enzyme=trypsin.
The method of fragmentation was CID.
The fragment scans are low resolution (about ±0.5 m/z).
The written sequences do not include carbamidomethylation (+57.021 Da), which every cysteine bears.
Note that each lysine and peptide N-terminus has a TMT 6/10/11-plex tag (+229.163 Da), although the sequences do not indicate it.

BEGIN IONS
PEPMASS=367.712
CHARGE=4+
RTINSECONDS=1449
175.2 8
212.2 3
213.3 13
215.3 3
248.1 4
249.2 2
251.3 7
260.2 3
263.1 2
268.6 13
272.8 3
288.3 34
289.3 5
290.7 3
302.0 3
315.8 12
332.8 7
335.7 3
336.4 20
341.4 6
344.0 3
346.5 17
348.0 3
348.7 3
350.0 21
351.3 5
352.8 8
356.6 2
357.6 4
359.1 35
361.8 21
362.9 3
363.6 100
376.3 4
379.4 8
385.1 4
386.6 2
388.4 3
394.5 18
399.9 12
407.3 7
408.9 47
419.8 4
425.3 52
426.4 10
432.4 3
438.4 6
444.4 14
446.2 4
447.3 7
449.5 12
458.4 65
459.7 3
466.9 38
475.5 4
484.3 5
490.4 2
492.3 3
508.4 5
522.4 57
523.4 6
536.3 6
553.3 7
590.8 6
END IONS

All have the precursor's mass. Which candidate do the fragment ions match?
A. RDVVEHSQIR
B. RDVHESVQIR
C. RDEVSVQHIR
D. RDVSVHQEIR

Answer: C
Matched fragment ions of the b and y series: 13 for A, 13 for B, 17 for C and 14 for D.

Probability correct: 0.98
Ions assigned:
175.2 → y1
213.3 → y3++
288.3 → y2
315.8 → b3++
363.6 → precursor-H2O++++
394.5 → b8+++
399.9 → b5-H2O++
408.9 → b5++
425.3 → y3
426.4 → y3 iso1
449.5 → b6-H2O++
458.4 → b6++
522.4 → b7++